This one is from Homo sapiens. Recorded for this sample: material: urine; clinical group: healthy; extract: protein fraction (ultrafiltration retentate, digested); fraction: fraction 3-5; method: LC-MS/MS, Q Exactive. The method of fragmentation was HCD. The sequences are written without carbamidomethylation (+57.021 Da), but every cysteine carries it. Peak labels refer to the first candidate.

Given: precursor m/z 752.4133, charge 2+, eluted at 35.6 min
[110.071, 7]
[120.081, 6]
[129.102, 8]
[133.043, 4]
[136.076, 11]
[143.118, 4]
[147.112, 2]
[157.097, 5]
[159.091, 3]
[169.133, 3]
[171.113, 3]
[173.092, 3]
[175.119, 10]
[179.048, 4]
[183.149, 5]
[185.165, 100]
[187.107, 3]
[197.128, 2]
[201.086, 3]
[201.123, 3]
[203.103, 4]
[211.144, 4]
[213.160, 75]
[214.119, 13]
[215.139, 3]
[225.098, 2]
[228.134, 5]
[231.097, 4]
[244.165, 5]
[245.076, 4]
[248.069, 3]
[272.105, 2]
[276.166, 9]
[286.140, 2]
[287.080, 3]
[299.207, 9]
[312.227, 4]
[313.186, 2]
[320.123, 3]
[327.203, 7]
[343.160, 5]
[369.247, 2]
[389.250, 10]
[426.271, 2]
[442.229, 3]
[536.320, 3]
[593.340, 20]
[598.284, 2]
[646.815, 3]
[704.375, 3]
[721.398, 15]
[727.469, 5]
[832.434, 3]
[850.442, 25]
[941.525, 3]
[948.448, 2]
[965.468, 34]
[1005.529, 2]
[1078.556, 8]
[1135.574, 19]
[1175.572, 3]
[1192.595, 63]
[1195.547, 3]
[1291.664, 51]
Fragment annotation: 120.081 -> immonium F | 129.102 -> internal VG-CO | 143.118 -> internal GL-CO | 157.097 -> internal VG | 171.113 -> internal GL | 175.119 -> y1 | 185.165 -> a2 | 197.128 -> internal LT-H2O | 213.160 -> b2 | 214.119 -> internal VGG | 215.139 -> internal LT | 228.134 -> internal GGL | 245.076 -> internal DE | 276.166 -> y2 | 286.140 -> internal GLD | 312.227 -> b3 | 327.203 -> internal IVGG | 343.160 -> internal GGLD | 369.247 -> b4 | 389.250 -> y3 | 426.271 -> b5 | 536.320 -> y4 | 593.340 -> y5 | 704.375 -> y6-NH3 | 721.398 -> y6 | 832.434 -> y7-H2O | 850.442 -> y7 | 948.448 -> y8-NH3 | 965.468 -> y8 | 1078.556 -> y9 | 1135.574 -> y10 | 1175.572 -> y11-NH3 | 1192.595 -> y11 | 1291.664 -> y12
Proposed peptide: VIVGGLDEQGFLTR (99%)
Elemental formula: C67H110N18O21 | Theoretical neutral mass: 1502.8093 Da | Mass error: +1.8 ppm | Explained intensity: 82% | Bonds covered: 12 of 13 | Species: Homo sapiens | Measured neutral mass: 1502.812 Da | Order taken from the database: V1-I2